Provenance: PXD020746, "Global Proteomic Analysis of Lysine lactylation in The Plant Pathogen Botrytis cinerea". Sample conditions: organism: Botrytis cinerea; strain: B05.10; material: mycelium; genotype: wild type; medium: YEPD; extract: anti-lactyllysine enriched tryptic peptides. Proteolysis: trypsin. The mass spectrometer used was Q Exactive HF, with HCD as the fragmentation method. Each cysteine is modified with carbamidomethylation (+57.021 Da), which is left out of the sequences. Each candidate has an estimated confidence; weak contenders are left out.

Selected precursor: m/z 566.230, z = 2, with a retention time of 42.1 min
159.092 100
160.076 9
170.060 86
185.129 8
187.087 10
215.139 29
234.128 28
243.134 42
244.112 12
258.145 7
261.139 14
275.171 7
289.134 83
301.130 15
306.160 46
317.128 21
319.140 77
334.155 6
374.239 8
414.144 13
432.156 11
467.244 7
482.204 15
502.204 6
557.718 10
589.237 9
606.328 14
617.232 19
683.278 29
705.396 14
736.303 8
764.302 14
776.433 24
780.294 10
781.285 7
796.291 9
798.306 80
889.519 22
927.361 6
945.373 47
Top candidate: WFDSNYHY, 0.99
Theoretical neutral mass: 1130.4458 Da; Intensity explained: 47%; Order not shown by the fragments: S4-N5, H7-Y8
Matched peaks:
m/z 159.092: imm. W
m/z 798.306: y6
m/z 319.140: y2
m/z 945.373: y7
m/z 306.160: a2
m/z 683.278: y5
m/z 482.204: y3
m/z 301.130: y2-H2O
m/z 557.718: parent-NH3++
m/z 780.294: y6-H2O
m/z 796.291: b6-NH3
m/z 781.285: y6-NH3
m/z 334.155: b2
m/z 502.204: int(SNYH)
m/z 927.361: y7-H2O